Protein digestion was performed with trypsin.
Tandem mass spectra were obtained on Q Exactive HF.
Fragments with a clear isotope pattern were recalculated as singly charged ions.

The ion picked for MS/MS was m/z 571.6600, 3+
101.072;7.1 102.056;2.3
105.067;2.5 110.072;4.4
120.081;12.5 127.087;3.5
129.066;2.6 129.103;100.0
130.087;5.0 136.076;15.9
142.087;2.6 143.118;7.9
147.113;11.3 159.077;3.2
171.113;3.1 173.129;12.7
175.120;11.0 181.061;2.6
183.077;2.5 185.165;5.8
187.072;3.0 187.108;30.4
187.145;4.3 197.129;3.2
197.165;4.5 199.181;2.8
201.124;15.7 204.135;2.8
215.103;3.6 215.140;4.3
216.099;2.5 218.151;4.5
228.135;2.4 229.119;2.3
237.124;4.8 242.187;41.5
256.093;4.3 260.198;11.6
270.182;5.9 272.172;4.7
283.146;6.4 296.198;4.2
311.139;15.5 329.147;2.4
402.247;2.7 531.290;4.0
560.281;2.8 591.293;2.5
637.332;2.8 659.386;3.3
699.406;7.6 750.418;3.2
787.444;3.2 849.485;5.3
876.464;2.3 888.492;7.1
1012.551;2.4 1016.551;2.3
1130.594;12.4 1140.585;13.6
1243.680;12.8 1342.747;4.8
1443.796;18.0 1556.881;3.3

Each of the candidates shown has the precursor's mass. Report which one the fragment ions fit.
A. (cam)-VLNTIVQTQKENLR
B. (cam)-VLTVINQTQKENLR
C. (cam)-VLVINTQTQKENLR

Option B. Series b and y, matched ions: 10 for A, 13 for B and 10 for C.

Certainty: 85%
Fragment assignments:
| m/z | ion |
|---|---|
| 175.120 | y1 |
| 402.247 | y3 |
| 531.290 | y4 |
| 659.386 | y5 |
| 787.444 | y6 |
| 888.492 | y7 |
| 1016.551 | y8 |
| 1130.594 | y9 |
| 1243.680 | y10 |
| 1342.747 | y11 |
| 1443.796 | y12 |
| 1556.881 | y13 |
| 270.182 | b2 |
| 129.103 | a1 |
| 242.187 | a2 |
| 173.129 | int(TV-CO) |
| 187.145 | int(LT-CO) |
| 197.129 | int(LT-H2O) |
| 201.124 | int(TV) |
| 215.140 | int(LT) |
| 228.135 | int(IN) |
| 101.072 | Q immonium |
| 102.056 | E immonium |